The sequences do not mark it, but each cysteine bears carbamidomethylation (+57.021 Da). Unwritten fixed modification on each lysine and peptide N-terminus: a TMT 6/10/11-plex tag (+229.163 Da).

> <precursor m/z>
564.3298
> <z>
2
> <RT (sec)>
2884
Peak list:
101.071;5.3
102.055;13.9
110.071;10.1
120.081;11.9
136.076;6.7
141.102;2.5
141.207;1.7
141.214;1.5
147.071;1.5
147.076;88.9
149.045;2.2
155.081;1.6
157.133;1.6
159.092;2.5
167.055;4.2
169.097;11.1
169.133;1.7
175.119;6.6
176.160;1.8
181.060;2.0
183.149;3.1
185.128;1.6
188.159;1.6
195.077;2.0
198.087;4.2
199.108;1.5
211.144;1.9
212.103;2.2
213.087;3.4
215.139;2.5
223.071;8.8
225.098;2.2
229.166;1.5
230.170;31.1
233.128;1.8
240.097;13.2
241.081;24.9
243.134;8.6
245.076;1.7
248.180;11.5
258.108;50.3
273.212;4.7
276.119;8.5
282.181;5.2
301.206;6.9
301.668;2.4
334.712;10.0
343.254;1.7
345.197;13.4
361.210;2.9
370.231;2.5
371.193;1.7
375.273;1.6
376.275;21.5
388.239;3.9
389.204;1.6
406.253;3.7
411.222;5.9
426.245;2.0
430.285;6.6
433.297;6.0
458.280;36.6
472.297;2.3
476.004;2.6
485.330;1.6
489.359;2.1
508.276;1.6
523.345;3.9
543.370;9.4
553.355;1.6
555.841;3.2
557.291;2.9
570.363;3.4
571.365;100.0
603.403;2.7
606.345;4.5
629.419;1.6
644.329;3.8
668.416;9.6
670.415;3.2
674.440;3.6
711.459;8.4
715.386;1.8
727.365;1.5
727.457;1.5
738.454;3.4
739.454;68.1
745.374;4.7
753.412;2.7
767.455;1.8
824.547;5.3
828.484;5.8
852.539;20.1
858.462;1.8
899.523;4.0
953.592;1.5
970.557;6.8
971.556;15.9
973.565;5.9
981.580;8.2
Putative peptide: DLLPALEQ
Assignment confidence: secure
Calculated mass: 1126.6437 Da
Protein's organism: Oceanidesulfovibrio marinus
Specificity: one end was not made by the enzyme
Stretches of unproven order: none
Labelled peaks: 571.365 b3, 147.076 y1, 739.454 b5, 258.108 y2-H2O, 458.280 b2, 230.170 whole tag, 852.539 b6, 102.055 E immonium, 345.197 b1, 169.097 internal PA, 668.416 b4, 543.370 a3, 243.134 internal LE, 276.119 y2, 711.459 a5, 981.580 b7, 430.285 a2, 411.222 internal PALE, 101.071 Q immonium, 824.547 a6, 282.181 internal LPA, 183.149 internal LP-CO, 557.291 y5, 215.139 internal LE-CO, 141.102 internal PA-CO, 211.144 internal LP, 371.193 y3-H2O, 157.133 internal AL-CO, 553.355 b3-H2O, 185.128 internal AL, 389.204 y3, 953.592 a7

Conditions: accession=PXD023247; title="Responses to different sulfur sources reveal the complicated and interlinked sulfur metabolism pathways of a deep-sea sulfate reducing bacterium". The sample under study is from Oceanidesulfovibrio marinus. Conditions of this sample: run type: fraction series; strain: CS1; material: cells. The sample was digested using trypsin. Fragmentation was carried out by HCD, with Q Exactive Plus as the instrument.